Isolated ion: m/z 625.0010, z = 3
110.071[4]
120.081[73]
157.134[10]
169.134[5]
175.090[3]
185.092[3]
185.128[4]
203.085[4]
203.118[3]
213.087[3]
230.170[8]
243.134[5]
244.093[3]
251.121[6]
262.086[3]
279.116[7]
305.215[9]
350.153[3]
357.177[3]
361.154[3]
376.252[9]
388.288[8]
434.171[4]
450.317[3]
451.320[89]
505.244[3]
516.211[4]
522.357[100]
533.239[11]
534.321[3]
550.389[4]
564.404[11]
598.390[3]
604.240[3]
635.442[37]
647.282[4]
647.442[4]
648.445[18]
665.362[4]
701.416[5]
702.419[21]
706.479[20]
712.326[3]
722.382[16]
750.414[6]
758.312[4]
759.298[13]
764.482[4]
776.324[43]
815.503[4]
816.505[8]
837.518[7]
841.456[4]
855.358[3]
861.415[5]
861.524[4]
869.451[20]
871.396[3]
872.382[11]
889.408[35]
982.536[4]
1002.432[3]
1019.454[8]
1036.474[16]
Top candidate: TAM(+15.99)NVNEIFMAIAK(+304.21)
Confidence: almost certain
Modifications: oxidation on M3 and a TMTpro tag on K14
Precursor error: +0.1 ppm
Bonds covered: 10 of 13
Order not fixed by the main ion series: T1-N4
Peak labels: 451.32 y1 | 522.36 y2 | 635.44 y3 | 706.48 y4 | 837.52 y5 | 434.17 b4 | 533.24 b5 | 647.28 b6 | 776.32 b7 | 889.41 b8 | 1036.47 b9 | 516.21 b5-NH3 | 712.33 b7-CH4SO | 758.31 b7-H2O | 759.30 b7-NH3 | 871.40 b8-H2O | 872.38 b8-NH3 | 1019.45 b9-NH3 | 505.24 a5 | 861.42 a8 | 157.13 int(AI-CO) | 175.09 int(MA-CO) | 185.13 int(AI) | 203.09 int(MA) | 243.13 int(EI) | 244.09 int(NE) | 251.12 int(FM-CO) | 262.09 int(M(+15.99)N) | 279.12 int(FM) | 350.15 int(FMA) | 357.18 int(NEI) | 361.15 int(M(+15.99)NV) | 120.08 F immonium | 305.22 whole tag

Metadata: The specimen is from Rattus norvegicus. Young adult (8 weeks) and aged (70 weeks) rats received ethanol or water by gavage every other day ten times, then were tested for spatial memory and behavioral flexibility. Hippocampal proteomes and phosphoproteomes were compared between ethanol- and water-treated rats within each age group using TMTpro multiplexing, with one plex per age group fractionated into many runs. Digestion protease: trypsin. Source instrument: Q Exactive HF.